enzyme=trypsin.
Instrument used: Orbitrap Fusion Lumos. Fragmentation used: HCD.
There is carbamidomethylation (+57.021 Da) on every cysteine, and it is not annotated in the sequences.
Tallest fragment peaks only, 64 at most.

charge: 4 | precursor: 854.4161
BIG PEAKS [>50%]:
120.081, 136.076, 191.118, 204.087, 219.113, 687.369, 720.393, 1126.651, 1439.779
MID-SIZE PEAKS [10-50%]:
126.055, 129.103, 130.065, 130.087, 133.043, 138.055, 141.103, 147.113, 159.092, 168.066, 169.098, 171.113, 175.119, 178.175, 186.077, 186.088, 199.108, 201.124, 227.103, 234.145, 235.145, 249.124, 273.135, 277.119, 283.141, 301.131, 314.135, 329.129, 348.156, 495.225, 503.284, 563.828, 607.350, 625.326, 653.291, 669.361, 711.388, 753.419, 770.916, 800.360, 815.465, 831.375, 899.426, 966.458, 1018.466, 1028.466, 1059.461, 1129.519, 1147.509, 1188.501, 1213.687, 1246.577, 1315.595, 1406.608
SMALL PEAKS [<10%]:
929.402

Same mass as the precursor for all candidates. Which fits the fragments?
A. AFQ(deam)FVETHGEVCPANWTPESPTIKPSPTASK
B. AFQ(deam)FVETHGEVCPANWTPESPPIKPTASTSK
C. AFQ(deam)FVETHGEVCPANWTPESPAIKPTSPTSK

Answer: A (AFQ(deam)FVETHGEVCPANWTPESPTIKPSPTASK). Matched b and y ions: 19 for A, 16 for B and 16 for C.

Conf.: almost certain, 99%
Assigned peaks: F immonium 120.081, y1-18 129.103, y1-17 130.087, C(cam) immonium 133.043, internal-PA-28 141.103, y1 147.113, W immonium 159.092, internal-PA 169.098, internal-TP-28 171.113, internal-AN 186.088, a2 191.118, internal-TP 199.108, b2 219.113, internal-PE 227.103, y2 234.145, internal-FQ(deam)-28 249.124, internal-NW-28 273.135, internal-FQ(deam) 277.119, internal-PAN 283.141, internal-NW 301.131, internal-PES 314.135, internal-CPA 329.129, b3 348.156, b4 495.225, y5 503.284, y11^2 563.828, y12^2 607.350, y7-18 669.361, y7 687.369, y14-18^2 711.388, y14^2 720.393, y15^2 770.916, y8 815.465, b16-17^2 929.402, b9 1018.466, y11 1126.651, b10 1147.509, y12 1213.687, b11 1246.577, b12 1406.608, y14 1439.779